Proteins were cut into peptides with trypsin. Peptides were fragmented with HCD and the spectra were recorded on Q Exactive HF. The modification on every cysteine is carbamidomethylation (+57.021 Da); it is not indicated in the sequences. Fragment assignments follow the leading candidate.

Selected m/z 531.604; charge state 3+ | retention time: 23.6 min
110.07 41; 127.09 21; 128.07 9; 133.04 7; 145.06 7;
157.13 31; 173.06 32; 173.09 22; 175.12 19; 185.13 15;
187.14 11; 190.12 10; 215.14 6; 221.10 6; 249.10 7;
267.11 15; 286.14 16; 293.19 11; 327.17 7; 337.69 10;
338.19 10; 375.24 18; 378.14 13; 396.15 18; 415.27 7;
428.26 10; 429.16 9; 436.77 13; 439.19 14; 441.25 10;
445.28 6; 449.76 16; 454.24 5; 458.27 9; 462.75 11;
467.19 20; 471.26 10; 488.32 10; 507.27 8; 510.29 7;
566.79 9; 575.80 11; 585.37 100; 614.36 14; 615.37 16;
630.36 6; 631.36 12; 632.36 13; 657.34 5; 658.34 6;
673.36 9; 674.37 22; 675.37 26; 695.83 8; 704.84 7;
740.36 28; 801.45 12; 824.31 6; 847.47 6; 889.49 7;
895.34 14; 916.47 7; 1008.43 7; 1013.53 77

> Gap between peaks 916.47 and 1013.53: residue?
Subtraction gives 97.06, which matches the residue mass of proline (P) (97.05).

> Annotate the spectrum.
585.37  y5
1013.53  y9
110.07  imm(H)
157.13  a2
740.36  y13^2
467.19  internal AEEH
175.12  y1
396.15  internal EEH
375.24  y3
267.11  internal EH
185.13  b2
378.14  internal EEH-H2O
801.45  y7
293.19  y5^2
187.14  internal LT-CO
575.80  y10^2
488.32  y4
566.79  y10-H2O^2
429.16  internal PDTD
695.83  y12-H2O^2
507.27  y9^2
249.10  internal EH-H2O
704.84  y12^2
916.47  y8
1008.43  b9
215.14  internal LT

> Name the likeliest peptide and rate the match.
LAEEHPDTDPLTVR - 0.99

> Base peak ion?
m/z 585.37 = y5; the last 5 residues (PLTVR), charge 1+.

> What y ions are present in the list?
y1, y3, y4, y5, y7, y8, y9, y10, y12 and y13.

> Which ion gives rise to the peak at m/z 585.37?
m/z 585.37 is due to y5, that is, the last 5 residues (PLTVR), charge 1+.